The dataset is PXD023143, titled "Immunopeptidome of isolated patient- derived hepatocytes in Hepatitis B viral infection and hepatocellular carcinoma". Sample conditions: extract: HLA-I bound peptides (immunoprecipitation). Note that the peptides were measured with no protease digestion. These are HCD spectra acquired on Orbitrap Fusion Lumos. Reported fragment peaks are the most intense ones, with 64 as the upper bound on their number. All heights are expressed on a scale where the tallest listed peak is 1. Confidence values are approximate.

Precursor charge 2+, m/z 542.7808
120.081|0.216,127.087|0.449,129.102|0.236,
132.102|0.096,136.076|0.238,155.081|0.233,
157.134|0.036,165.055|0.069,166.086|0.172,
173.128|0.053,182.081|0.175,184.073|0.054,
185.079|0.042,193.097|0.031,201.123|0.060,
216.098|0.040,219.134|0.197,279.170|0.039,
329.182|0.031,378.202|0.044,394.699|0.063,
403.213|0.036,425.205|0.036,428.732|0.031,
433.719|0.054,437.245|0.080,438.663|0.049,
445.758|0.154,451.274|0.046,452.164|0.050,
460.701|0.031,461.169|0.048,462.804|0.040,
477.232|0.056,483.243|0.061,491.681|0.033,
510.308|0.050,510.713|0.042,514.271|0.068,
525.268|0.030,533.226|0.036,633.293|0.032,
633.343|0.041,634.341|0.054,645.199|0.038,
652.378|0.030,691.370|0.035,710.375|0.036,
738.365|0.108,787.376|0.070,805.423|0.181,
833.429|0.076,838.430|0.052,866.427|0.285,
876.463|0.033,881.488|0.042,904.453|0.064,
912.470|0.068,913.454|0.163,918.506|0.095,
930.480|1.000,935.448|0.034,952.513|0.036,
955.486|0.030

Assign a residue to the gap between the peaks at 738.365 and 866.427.
The residue matching the gap of 128.062 is glutamine (Q), residue mass 128.059.

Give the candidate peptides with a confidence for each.
GPPSRGWQSL
Conf.: 99%

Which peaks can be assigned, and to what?
127.087 (a2) | 132.102 (y1) | 155.081 (b2) | 201.123 (y2-H2O) | 216.098 (internal-QS) | 219.134 (y2) | 329.182 (y3-H2O) | 425.205 (b8-NH3^2+) | 433.719 (b8^2+) | 477.232 (b9^2+) | 514.271 (y9^2+) | 710.375 (a7) | 738.365 (b7) | 833.429 (y7) | 838.430 (a8) | 866.427 (b8) | 912.470 (y8-H2O) | 913.454 (y8-NH3) | 930.480 (y8) | 935.448 (b9-H2O)

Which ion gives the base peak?
The signal at m/z 930.480 is annotated y8: the last 8 residues (PSRGWQSL), charge 1+.

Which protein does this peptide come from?
Hydroxyproline dehydrogenase (PRODH2, Q9UF12), residues 13 to 22.